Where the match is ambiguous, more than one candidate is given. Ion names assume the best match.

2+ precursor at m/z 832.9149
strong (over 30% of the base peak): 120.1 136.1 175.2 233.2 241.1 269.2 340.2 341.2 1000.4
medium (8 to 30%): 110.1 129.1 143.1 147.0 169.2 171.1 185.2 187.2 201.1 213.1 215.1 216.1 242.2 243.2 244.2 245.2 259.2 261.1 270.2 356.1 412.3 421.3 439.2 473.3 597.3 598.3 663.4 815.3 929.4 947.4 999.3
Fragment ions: 147.0 [y1+], 597.3 [y5+], 999.3 [y9+], 663.4 [y12++], 269.2 [b2+], 340.2 [b3+], 439.2 [b4+], 129.1 [y1-H2O+], 421.3 [b4-H2O+], 241.1 [a2+], 120.1 [imm(F)]
Candidate: [+26.0157]-ELAVQVAEAMTDFSK (0.40)
Observed mass: 1663.815 Da

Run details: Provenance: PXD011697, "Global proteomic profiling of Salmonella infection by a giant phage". The sample analysed here came from Salmonella phage SPN3US. Sample details: material: cells; medium: M9CA medium with glucose. Digestion: trypsin. Instrument: Orbitrap Fusion Lumos. Fragment m/z values are accurate only to about 0.5.